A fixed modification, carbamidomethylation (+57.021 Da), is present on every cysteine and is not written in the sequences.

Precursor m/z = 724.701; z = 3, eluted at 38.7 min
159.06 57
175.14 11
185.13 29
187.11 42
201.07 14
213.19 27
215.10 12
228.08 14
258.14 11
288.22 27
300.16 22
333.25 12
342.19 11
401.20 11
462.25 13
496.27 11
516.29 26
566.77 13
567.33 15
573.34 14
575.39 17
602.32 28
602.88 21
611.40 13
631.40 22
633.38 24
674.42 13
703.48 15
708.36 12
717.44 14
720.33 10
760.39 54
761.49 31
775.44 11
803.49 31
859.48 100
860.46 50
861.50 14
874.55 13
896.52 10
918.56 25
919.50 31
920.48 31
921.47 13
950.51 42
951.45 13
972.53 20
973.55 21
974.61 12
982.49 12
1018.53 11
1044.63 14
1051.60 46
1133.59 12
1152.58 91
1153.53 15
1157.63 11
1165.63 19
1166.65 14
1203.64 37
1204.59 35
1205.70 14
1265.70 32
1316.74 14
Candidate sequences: none found
Precursor neutral mass: 2171.081 Da

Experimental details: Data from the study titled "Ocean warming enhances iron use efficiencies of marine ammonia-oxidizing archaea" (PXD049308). Organism: Nitrosopumilus maritimus SCM1. The study asks how growth temperature and iron availability interact to shape iron requirements and iron use efficiency in the marine ammonia-oxidizing archaeon Nitrosopumilus maritimus SCM1. Cultures were grown at 23, 27 and 32 °C under low-iron (250 nM) and high-iron (1.25 µM) conditions, and whole-cell proteomes were compared. Proteins were cut into peptides with trypsin. The instrument used was Orbitrap Fusion. Fragments were measured at unit resolution, so match them within 0.5 m/z.